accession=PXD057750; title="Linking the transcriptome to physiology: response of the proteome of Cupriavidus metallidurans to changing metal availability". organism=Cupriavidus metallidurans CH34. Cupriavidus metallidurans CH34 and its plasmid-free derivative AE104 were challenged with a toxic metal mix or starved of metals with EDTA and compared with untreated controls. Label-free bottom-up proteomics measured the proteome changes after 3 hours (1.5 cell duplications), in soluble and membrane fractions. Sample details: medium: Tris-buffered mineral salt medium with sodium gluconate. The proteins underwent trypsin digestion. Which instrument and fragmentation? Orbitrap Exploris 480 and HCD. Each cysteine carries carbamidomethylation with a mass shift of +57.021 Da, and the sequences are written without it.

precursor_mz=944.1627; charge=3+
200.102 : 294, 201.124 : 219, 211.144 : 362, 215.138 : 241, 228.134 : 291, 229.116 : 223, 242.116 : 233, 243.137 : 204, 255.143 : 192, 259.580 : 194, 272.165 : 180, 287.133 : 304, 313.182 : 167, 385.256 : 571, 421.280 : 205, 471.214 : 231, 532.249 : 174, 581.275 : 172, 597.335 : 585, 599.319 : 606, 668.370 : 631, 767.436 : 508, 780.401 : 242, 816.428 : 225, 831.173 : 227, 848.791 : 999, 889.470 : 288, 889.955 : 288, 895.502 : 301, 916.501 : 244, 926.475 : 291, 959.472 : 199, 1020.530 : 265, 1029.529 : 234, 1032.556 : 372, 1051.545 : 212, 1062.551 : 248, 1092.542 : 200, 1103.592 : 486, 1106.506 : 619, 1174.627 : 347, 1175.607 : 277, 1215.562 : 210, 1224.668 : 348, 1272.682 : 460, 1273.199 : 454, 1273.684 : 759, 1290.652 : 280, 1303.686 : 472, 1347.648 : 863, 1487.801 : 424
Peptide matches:
1) GAGTPPLLSSFSEVALEAAHQVAPDLPR 0.90
PTMs: none; Theoretical neutral mass: 2829.4661 Da; Explained intensity: 37%; Source protein: Glycerophosphodiester phosphodiesterase, cytosolic (ugpQ, Q1LLP6); Observed mass: 2829.466 Da; Order not fixed by the main ion series: G1-T4, S9-V14, A15-L16, P24-D25, L26-R28
Matched peaks:
| m/z | ion |
|---|---|
| 255.143 | y2-NH3 |
| 287.133 | b4 |
| 385.256 | y3 |
| 421.280 | PPLL internal |
| 597.335 | y5 |
| 668.370 | y6 |
| 767.436 | y7 |
| 895.502 | y8 |
| 959.472 | b20-H2O^2 |
| 1032.556 | y9 |
| 1062.551 | y20^2 |
| 1103.592 | y10 |
| 1174.627 | y11 |
| 1175.607 | y22^2 |
| 1272.682 | y24^2 |
| 1303.686 | y12 |
| 1487.801 | y14 |